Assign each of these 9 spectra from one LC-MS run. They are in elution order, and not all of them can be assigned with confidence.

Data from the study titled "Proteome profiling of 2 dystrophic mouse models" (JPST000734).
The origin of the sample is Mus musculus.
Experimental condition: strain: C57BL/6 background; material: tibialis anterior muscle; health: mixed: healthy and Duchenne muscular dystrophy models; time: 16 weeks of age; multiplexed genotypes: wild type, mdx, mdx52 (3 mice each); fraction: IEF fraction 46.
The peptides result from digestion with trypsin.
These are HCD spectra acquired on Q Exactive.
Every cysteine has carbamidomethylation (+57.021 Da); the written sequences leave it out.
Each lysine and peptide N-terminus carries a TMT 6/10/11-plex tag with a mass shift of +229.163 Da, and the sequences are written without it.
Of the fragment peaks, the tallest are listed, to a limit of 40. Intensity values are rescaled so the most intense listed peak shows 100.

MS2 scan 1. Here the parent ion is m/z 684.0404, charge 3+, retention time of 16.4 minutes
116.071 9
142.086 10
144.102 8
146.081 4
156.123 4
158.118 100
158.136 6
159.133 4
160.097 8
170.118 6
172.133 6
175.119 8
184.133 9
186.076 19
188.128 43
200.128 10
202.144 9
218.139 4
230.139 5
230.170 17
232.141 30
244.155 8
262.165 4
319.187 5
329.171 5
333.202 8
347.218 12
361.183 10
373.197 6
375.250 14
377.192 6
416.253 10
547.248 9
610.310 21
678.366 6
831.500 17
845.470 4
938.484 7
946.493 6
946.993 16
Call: EKN[+0.9840]GKEEGEEGR
Estimated confidence: 70%
Other contenders: -
Annotated peaks: y1+ 175.119 | y2+ 232.141 | y3+ 361.183 | y5+ 547.248 | y9++ 610.310 | b3+ 831.500 | b3++ 416.253 | b9++ 845.470 | precursor-NH3+++ 678.366 | whole tag 230.170

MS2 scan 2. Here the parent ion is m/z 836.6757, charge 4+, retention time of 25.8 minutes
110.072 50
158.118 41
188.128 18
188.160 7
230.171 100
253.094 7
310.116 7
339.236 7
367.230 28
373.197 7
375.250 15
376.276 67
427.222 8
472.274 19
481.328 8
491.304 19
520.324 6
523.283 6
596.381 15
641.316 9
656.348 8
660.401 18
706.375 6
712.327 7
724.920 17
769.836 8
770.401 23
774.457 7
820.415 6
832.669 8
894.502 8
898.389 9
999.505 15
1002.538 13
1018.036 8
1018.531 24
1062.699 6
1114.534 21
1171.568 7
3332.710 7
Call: HSSTQTQDGHDDQEVEEQTLKDK at M+1
Estimated confidence: 99%
Other contenders: -
Backbone bonds with an ion: 14 of 22 | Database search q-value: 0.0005 | Species: Mus musculus
Annotated peaks: y1+ 376.276 | y2+ 491.304 | y4++ 481.328 | y5+ 1062.699 | y7++ 660.401 | y8++ 724.920 | y9++ 774.457 | y13++ 1018.036 | b1+ 367.230 | b5+ 770.401 | b7+ 999.505 | b8+ 1114.534 | b11++ 712.327 | b12++ 769.836 | b14++ 898.389 | y11-NH3++ 894.502 | b3-H2O+ 523.283 | b6-H2O++ 427.222 | a1+ 339.236 | int HD 253.094 | int DGH 310.116 | H immonium 110.072 | whole tag 230.171 | y13++ iso1 1018.531

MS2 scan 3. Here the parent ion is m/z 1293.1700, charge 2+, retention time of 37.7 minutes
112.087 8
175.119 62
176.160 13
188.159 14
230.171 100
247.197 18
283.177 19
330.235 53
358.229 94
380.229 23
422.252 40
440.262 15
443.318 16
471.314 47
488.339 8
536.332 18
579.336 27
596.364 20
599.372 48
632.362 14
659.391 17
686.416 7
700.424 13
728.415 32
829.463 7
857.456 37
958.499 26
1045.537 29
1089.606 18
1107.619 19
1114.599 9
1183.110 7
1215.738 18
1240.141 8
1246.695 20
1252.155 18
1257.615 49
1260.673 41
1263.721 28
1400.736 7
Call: QLQEETSPDGIM[+15.9949]TEALPPARR at M+1
Estimated confidence: 98%
Other contenders: -
Backbone bonds with an ion: 10 of 20 | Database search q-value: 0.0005 | Species: Mus musculus
Annotated peaks: y1+ 175.119 | y5+ 596.364 | b1+ 358.229 | b2+ 471.314 | b3+ 599.372 | b4+ 728.415 | b5+ 857.456 | b6+ 958.499 | b7+ 1045.537 | b9+ 1257.615 | y5-NH3+ 579.336 | y12-CH4SO+ 1263.721 | a1+ 330.235 | a2+ 443.318 | a4+ 700.424 | a5+ 829.463 | precursor-CH4SO++ 1260.673 | int PPAR 422.252 | R-NH3 immonium 112.087 | whole tag 230.171

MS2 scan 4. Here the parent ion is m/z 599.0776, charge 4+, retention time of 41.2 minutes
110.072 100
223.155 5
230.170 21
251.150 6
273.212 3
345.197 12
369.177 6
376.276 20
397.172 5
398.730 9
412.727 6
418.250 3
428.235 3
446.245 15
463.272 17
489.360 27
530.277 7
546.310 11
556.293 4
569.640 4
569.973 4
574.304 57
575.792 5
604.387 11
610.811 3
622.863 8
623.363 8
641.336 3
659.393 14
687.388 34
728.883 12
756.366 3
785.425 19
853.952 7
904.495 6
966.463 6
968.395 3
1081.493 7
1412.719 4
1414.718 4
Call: DTQLHLDD[-18.0106]ALRGQDDLK
Estimated confidence: 45%
Other contenders: DTQLHLD[-18.0106]DALRGQDDLK, probability 45%
Species: Mus musculus
Annotated peaks for the leading candidate: y1+ 376.276 | y2+ 489.360 | y3+ 604.387 | y6+ 904.495 | y9++ 622.863 | y11++ 728.883 | y12++ 785.425 | y13++ 853.952 | y13+++ 569.640 | b1+ 345.197 | b2+ 446.245 | b3+ 574.304 | b4+ 687.388 | b5++ 412.727 | b9++ 610.811 | b2-H2O+ 428.235 | b3-H2O+ 556.293 | a2+ 418.250 | a3+ 546.310 | a4+ 659.393 | int LH-CO 223.155 | int LH 251.150 | int LDD[-18.0106]A 397.172 | H immonium 110.072 | whole tag 230.170 | y13+++ iso1 569.973 | y9++ iso1 623.363

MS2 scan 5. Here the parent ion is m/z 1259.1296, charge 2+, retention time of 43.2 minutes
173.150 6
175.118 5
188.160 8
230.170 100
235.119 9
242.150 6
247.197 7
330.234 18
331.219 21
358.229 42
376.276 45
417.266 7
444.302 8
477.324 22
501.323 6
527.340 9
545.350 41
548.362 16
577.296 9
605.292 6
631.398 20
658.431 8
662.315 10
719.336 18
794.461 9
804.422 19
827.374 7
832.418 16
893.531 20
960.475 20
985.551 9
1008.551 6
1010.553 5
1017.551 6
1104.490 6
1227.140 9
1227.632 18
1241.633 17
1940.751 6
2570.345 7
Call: QSCGGLQLQNEDVYM[+15.9949]ATK at M+1
Estimated confidence: 85%
Other contenders: QSCGGLQLQN[+0.9840]EDVYM[+15.9949]ATK, probability 10%
Backbone bonds with an ion: 9 of 17 | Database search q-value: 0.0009 | Species: Mus musculus
Annotated peaks for the leading candidate: y1+ 376.276 | y2+ 477.324 | y3+ 548.362 | b1+ 358.229 | b3+ 605.292 | b4+ 662.315 | b5+ 719.336 | b6+ 832.418 | b7+ 960.475 | y4-CH4SO+ 631.398 | y5-CH4SO+ 794.461 | y6-CH4SO+ 893.531 | y7-CH4SO+ 1008.551 | a1+ 330.234 | a2+ 417.266 | a3+ 577.296 | a6+ 804.422 | whole tag 230.170

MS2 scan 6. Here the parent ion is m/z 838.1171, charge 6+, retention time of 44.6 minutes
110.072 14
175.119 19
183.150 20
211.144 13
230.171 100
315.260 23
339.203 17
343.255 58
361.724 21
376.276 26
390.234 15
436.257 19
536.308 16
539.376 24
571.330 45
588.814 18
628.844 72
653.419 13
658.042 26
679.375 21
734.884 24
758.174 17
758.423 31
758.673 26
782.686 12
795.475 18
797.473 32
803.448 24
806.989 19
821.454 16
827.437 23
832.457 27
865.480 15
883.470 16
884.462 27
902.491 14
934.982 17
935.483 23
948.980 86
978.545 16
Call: LPVNSGVEVEREDNEPPPLQVSPTSKPTVPN[+0.9840]DKHEEITR at M+1
Estimated confidence: 80%
Other contenders: LPVNSGVEVEREDNEPPPLQ[+0.9840]VSPTSKPTVPN[+0.9840]DKHEEITR, probability 5%
Species: Mus musculus
Annotated peaks for the leading candidate: y1+ 175.119 | y7++ 571.330 | y8++ 628.844 | y10++ 734.884 | y13++ 883.470 | y17+++ 803.448 | y18+++ 832.457 | y19+++ 865.480 | b1+ 343.255 | b3+ 539.376 | b4+ 653.419 | b6+ 797.473 | b13++ 827.437 | b14++ 884.462 | b15++ 948.980 | a1+ 315.260 | int PL-CO 183.150 | int PL 211.144 | int PLQ 339.203 | int PPLQ 436.257 | H immonium 110.072 | whole tag 230.171

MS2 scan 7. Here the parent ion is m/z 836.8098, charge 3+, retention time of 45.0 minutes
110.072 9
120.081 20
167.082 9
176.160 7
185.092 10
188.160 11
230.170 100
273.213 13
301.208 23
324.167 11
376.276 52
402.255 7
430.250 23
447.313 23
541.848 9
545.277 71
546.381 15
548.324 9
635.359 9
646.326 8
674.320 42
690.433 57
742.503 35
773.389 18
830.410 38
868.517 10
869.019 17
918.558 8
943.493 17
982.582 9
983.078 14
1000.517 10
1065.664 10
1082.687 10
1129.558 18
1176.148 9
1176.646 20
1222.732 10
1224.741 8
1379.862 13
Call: AEN[+0.9840]EVGIGEPSLPSRPVVAK
Estimated confidence: 99%
Other contenders: -
Backbone bonds with an ion: 14 of 19 | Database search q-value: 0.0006 | Species: Mus musculus
Annotated peaks: y1+ 376.276 | y2+ 447.313 | y3+ 546.381 | y5+ 742.503 | y8+ 1082.687 | y8++ 541.848 | y11+ 1379.862 | y11++ 690.433 | y15++ 868.517 | y17++ 982.582 | b1+ 301.208 | b2+ 430.250 | b3+ 545.277 | b4+ 674.320 | b5+ 773.389 | b6+ 830.410 | b7+ 943.493 | b8+ 1000.517 | b9+ 1129.558 | y8-NH3+ 1065.664 | a1+ 273.213 | a2+ 402.255 | a4+ 646.326 | int PS-H2O 167.082 | int PS 185.092 | whole tag 230.170 | y15++ iso1 869.019 | y17++ iso1 983.078

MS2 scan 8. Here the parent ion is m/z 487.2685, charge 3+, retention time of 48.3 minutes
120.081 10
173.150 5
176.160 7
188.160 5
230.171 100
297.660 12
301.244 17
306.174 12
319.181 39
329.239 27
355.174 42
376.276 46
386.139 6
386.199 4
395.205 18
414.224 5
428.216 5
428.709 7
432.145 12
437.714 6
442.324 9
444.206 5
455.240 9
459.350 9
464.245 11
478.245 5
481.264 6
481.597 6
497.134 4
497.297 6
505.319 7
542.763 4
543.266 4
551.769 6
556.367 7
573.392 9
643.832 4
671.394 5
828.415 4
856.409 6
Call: no peptide assigned

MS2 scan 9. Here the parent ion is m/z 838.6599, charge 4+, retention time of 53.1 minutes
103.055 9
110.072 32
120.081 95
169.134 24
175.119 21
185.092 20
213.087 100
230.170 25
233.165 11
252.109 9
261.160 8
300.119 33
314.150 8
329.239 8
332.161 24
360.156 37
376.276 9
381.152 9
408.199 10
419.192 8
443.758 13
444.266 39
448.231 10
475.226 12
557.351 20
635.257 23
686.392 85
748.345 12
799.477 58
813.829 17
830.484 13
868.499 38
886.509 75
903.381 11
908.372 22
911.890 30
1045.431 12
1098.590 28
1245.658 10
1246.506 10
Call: VDLEISPDFLAVPVGGHENSHCICGNER at M+1
Estimated confidence: 90%
Other contenders: -
Backbone bonds with an ion: 17 of 27 | Species: Mus musculus
Annotated peaks: y1+ 175.119 | y4+ 475.226 | y5+ 635.257 | y6+ 748.345 | y7+ 908.372 | y8+ 1045.431 | y10+ 1246.506 | y14++ 813.829 | y16++ 911.890 | b1+ 329.239 | b2+ 444.266 | b3+ 557.351 | b4+ 686.392 | b5+ 799.477 | b6+ 886.509 | b8+ 1098.590 | b9+ 1245.658 | y16-NH3++ 903.381 | b6-H2O+ 868.499 | int SP 185.092 | int PD 213.087 | int FL-CO 233.165 | int GGH 252.109 | int FL 261.160 | int SPD 300.119 | int PDF 360.156 | int HEN 381.152 | int PVGGH 448.231 | H immonium 110.072 | F immonium 120.081 | whole tag 230.170